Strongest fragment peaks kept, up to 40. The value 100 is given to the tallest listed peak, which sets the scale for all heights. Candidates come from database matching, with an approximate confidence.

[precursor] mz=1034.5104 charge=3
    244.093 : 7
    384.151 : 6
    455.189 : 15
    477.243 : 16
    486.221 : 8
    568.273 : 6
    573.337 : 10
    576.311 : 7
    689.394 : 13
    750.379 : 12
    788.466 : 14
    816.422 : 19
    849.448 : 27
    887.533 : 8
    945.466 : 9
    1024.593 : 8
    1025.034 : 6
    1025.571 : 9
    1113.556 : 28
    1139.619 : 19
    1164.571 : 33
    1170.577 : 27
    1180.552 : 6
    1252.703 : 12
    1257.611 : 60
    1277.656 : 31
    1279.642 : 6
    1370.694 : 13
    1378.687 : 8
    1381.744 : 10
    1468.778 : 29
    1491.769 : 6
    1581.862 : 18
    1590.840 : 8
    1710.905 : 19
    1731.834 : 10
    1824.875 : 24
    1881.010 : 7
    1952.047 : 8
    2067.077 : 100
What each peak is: {"y13": 1257.611, "b10": 1164.571, "b11": 1277.656, "y11": 1113.556, "y12": 1170.577, "b8": 849.448, "y19": 1824.875, "y8": 816.422, "internal-PGDNA": 455.189, "y14": 1370.694, "b7": 750.379, "y5": 573.337, "b16": 1731.834, "y9": 945.466, "internal-GAD": 244.093, "internal-PGDNAI": 568.273, "internal-PGDN": 384.151}
Assignment: ALLHEDAVWELPGDNAISGPAEGADAVVER 0.90
Molecular formula: C135H209N37O47
Theoretical neutral mass: 3100.5102 Da
Error: -0.3 ppm
From protein: RNA polymerase factor sigma-70 (SRIMR7_35105, A0ABY3ZD29)
Organism: Streptomyces rimosus

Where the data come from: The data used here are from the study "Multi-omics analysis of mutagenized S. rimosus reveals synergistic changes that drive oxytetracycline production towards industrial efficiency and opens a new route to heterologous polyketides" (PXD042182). Sample origin: Streptomyces rimosus subsp. rimosus. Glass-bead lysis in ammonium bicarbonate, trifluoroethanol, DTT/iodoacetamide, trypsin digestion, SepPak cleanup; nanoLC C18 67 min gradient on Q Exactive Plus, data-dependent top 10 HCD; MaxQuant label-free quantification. Recorded for this sample: material: cells. The protease here was trypsin. Multiply charged fragments may be listed at their singly charged m/z, since the data were charge-deconvoluted.